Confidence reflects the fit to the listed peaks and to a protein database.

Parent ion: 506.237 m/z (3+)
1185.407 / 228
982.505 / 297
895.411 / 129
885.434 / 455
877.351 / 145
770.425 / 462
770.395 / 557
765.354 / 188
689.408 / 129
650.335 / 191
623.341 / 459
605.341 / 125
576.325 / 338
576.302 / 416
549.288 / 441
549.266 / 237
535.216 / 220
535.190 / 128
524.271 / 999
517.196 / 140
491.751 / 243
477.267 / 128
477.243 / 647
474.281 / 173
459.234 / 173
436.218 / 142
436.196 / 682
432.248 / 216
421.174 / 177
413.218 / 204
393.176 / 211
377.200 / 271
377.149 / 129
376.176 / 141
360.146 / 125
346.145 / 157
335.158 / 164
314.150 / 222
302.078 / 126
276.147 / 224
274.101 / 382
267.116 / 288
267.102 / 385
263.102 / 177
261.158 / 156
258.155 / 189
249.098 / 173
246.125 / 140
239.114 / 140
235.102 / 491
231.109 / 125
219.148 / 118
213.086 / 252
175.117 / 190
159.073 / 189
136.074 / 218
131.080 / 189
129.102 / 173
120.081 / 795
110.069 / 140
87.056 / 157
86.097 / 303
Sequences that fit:
#1 SADFNPDFVFTEK (0.90)
Formula: C70H97N15O23; Calculated monoisotopic mass: 1515.6882 Da; Intensity explained: 37%; From protein: Probable ATP-dependent RNA helicase DDX27 (DDX27, Q96GQ7); Measured neutral mass: 1515.689 Da; Residues whose order the peaks leave open: S1-D3, T11-K13
Fragment assignments:
- 87.056: immonium N
- 120.081: immonium F
- 129.102: y1-H2O
- 131.080: a2
- 274.101: b3
- 377.200: y3
- 393.176: a4
- 421.174: b4
- 491.751: y8 2+
- 517.196: b5-H2O
- 524.271: y4
- 535.216: b5
- 605.341: y5-H2O
- 623.341: y5
- 770.395: y6
- 877.351: b8-NH3
- 885.434: y7
- 982.505: y8

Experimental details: The sample analysed here came from Homo sapiens. Shotgun proteome profiling of a human induced pluripotent stem cell line using a long monolithic silica C18 column without prefractionation. Replicate injections were measured to build a protein database; no experimental comparison is designed. Conditions of this sample: material: induced pluripotent stem cells; strain: 32R1-P32. Enzyme used for proteolysis: trypsin. Spectra from TripleTOF 5600.